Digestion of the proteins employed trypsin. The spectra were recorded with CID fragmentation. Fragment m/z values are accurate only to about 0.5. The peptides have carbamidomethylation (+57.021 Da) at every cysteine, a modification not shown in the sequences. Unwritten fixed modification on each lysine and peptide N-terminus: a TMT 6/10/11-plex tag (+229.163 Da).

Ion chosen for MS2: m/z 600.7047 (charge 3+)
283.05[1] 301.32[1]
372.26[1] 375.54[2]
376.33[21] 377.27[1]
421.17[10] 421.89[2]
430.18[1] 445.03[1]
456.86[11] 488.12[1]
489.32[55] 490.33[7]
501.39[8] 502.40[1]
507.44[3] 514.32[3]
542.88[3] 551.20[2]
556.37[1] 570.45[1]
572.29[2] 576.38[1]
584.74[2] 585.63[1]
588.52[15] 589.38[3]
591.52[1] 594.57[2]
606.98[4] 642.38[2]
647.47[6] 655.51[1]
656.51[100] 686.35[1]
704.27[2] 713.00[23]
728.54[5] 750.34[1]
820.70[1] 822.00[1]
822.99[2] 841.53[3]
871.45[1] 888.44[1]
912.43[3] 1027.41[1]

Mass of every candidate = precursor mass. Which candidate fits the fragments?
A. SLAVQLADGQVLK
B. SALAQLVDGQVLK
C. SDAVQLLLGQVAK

A: SLAVQLADGQVLK. b and y ions matched in the spectrum: 12 for A, 10 for B and 1 for C.

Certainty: very high
Explained peaks: 376.33 [y1]; 377.27 [y1 isotope]; 421.17 [b6^2+]; 456.86 [b7^2+]; 489.32 [y2]; 490.33 [y2 isotope]; 501.39 [b3]; 502.40 [b3 isotope]; 514.32 [b8^2+]; 542.88 [b9^2+]; 588.52 [y3]; 589.38 [y3 isotope]; 606.98 [b10^2+]; 647.47 [b11-H2O^2+]; 656.51 [b11^2+]; 713.00 [b12^2+]; 728.54 [b5]; 841.53 [b6]